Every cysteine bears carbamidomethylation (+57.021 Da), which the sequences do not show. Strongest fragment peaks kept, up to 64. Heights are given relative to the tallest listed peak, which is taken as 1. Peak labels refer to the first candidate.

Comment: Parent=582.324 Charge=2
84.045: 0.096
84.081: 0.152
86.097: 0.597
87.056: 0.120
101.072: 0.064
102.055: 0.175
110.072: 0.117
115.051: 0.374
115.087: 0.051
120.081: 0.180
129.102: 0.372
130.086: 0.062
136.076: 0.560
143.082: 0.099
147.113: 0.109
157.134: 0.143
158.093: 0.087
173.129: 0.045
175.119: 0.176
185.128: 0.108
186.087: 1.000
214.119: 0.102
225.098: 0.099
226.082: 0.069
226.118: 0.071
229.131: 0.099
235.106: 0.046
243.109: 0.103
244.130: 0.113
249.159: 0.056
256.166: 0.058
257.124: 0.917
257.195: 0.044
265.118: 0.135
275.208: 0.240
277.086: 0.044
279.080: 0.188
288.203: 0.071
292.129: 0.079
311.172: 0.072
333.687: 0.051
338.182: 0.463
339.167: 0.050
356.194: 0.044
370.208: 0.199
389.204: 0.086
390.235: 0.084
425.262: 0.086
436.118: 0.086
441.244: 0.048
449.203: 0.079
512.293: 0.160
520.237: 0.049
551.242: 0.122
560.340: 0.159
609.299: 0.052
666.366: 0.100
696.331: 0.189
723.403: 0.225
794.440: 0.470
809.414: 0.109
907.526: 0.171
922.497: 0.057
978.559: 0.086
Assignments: y1 = 147.113; y2 = 275.208; y3 = 390.235; y5 = 560.340; y6 = 723.403; y7 = 794.440; y8 = 907.526; y9 = 978.559; b1 = 115.051; b2 = 186.087; b3 = 257.124; b4 = 370.208; b5 = 441.244; y1-18 = 129.102; y1-17 = 130.086; y2-18 = 257.195; a1 = 87.056; a2 = 158.093; a3 = 229.131; int(AA-28) = 115.087; int(AA) = 143.082; int(AI-28) = 157.134; int(AI) = 185.128; int(AY) = 235.106; int(DK) = 244.130; int(AAI) = 256.166; int(AYG) = 292.129; int(YGLD) = 449.203; imm K-17 = 84.081; imm L/I = 86.097; imm Y = 136.076
Sequence: [Carbamyl]-AAAIAYGLDKK - confident
PTMs: carbamylation on the N-terminus
Bond coverage: 9 of 10
Neutral mass: 1162.633 Da
Order not fixed by the main ion series: G7-L8

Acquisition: The sample was obtained from Homo sapiens. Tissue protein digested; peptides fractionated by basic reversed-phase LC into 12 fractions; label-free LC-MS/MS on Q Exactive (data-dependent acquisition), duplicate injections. Recorded for this sample: material: lung tissue; clinical group: lung squamous cell carcinoma tumor; method: label-free LC-MS/MS, Q Exactive, basic reversed-phase fractionation; fraction: bRPLC fraction 03. Fragmentation was done with HCD.